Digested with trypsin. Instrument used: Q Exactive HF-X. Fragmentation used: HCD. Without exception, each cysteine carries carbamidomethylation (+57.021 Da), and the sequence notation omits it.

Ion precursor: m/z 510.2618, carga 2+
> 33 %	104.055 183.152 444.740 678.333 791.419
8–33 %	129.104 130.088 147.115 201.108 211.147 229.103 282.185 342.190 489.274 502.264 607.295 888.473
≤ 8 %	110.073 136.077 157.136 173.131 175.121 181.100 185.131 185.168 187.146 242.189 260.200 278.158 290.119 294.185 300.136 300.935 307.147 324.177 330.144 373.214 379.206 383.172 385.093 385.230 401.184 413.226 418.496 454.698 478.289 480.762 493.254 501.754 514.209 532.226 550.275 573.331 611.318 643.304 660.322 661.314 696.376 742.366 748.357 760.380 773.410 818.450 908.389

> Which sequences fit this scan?
MPIAGGNTMK
How sure: 99%
Competing matches: nothing close

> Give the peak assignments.
147.115 y1 +K; 278.158 y2 +M; 379.206 y3 +T; 493.254 y4 +N; 550.275 y5 +G; 607.295 y6 +G; 678.333 y7 +A; 791.419 y8 +I; 888.473 y9 +P; 444.740 y9++; 229.103 b2 +MP; 342.190 b3 +I; 413.226 b4 +A; 742.366 b8; 129.104 y1-H2O; 130.088 y1-NH3; 660.322 y7-H2O; 773.410 y8-H2O; 324.177 b3-H2O; 201.108 a2; 385.230 a4; 157.136 internal IA-CO; 183.152 internal PI-CO; 185.131 internal IA; 211.147 internal PI; 282.185 internal PIA; 300.136 internal AGGN; 330.144 internal GGNT; 104.055 immonium M

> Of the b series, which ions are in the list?
b2, b3, b4 and b8.